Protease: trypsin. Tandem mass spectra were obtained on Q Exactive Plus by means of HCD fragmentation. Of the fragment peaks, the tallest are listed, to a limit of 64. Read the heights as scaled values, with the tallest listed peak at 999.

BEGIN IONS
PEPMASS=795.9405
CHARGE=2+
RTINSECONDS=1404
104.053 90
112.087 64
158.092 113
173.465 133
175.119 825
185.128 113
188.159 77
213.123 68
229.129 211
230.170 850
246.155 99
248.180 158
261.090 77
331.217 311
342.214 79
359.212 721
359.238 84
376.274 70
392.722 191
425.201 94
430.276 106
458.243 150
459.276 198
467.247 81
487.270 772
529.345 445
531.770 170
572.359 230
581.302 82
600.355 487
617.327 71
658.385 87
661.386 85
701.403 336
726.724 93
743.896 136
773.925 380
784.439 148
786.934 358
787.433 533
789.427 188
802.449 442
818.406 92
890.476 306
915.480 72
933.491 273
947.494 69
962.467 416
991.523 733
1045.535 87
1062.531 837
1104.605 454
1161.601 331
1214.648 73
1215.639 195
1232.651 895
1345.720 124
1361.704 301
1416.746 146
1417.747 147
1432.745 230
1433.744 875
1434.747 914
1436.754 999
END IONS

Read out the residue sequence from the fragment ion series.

Precursor at m/z 795.9405 and 2+, hence neutral mass 1589.866 Da.

y ions: C-terminus first, starting mass water plus a proton (19.018):
y1 175.119: +156.101 = R
y2 246.155: +71.036 = A
y3 359.238: +113.083 = L/I
y4 430.276: +71.038 = A
y5 529.345: +99.069 = V
y6 658.385: +129.040 = E
y7 789.427: +131.042 = M
y8 890.476: +101.049 = T
y9 991.523: +101.047 = T
y10 1104.605: +113.082 = L/I
Subtracting the last y ion from MH+: 486.27 = a gap consistent with A + W, or E + Q, after taking off the terminal +229.16

Here is the b series, read from the N-terminus and starting from a proton (1.007):
b1 359.212: +358.205 = E with the terminal +229.16
b2 487.270: +128.058 = Q
b3 600.355: +113.085 = L/I
b4 701.403: +101.048 = T
b5 802.449: +101.046 = T
b6 933.491: +131.042 = M
b7 1062.531: +129.040 = E
b8 1161.601: +99.070 = V
b10 1345.720: +184.119 = a gap consistent with A + L/I
b11 1416.746: +71.026 = A
MH+ less water exceeds the last b ion by 156.12, corresponding to R

Match: [TMT6plex]-EQITTMEVAIAR, calculated mass 1589.865 Da. Caveat: nothing in these steps tells L from I.

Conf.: 0.99
Annotation:
175.119 → y1
246.155 → y2
359.238 → y3
430.276 → y4
529.345 → y5
658.385 → y6
789.427 → y7
890.476 → y8
991.523 → y9
1104.605 → y10
359.212 → b1
487.270 → b2
600.355 → b3
701.403 → b4
802.449 → b5
933.491 → b6
1062.531 → b7
1161.601 → b8
1345.720 → b10
1416.746 → b11
158.092 → y1-NH3
229.129 → y2-NH3
342.214 → y3-NH3
1215.639 → y11-NH3
784.439 → b5-H2O
915.480 → b6-H2O
331.217 → a1
459.276 → a2
572.359 → a3
786.934 → precursor-H2O 2+
185.128 → int(AI)
261.090 → int(ME)
104.053 → immonium M
112.087 → immonium R-NH3
230.170 → intact tag
787.433 → precursor-H2O 2+ iso1
1417.747 → b11 iso1